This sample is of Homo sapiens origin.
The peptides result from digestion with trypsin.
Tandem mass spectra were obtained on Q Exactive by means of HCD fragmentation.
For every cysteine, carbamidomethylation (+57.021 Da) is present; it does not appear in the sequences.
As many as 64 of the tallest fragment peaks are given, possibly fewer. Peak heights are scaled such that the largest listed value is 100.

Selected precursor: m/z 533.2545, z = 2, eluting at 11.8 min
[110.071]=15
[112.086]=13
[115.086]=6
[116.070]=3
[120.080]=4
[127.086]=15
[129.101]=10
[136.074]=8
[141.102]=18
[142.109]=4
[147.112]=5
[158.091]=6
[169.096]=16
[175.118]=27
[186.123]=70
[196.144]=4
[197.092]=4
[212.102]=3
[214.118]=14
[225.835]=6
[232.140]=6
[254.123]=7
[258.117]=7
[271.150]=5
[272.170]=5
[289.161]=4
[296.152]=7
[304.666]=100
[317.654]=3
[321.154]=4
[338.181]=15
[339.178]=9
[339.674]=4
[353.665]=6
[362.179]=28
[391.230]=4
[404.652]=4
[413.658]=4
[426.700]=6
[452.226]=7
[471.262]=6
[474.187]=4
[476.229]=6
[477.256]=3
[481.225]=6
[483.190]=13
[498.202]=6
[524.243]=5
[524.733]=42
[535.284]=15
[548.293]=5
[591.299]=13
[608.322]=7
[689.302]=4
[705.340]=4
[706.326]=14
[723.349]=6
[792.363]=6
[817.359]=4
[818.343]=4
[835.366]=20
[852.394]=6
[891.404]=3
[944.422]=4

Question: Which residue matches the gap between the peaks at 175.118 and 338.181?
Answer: A difference of 163.063 is observed; it matches tyrosine (Y), residue mass 163.063.

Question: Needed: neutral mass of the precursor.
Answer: By the relation M = (m/z − 1.00728) × 2, M is 1064.494 Da.

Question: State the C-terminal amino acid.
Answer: The residue is arginine (R).

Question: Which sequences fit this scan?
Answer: NVEN(+0.98)NRYR (prob. 99%)

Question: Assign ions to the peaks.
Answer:
  175.12 y1
  338.18 y2
  608.32 y4
  304.67 y4^2
  723.35 y5
  362.18 y5^2
  852.39 y6
  426.70 y6^2
  476.23 y7^2
  214.12 b2
  158.09 y1-NH3
  321.15 y2-NH3
  477.26 y3-NH3
  591.30 y4-NH3
  296.15 y4-NH3^2
  706.33 y5-NH3
  353.67 y5-NH3^2
  835.37 y6-NH3
  197.09 b2-NH3
  186.12 a2
  524.24 precursor-H2O^2
  271.15 internal NR
  112.09 imm R-NH3
  136.07 imm Y

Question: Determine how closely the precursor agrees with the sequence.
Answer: We calculate m/z 533.2572, so the error is -5.1 ppm.

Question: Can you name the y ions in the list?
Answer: y1, y2, y4, y5, y6 and y7.

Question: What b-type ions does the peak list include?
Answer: b2.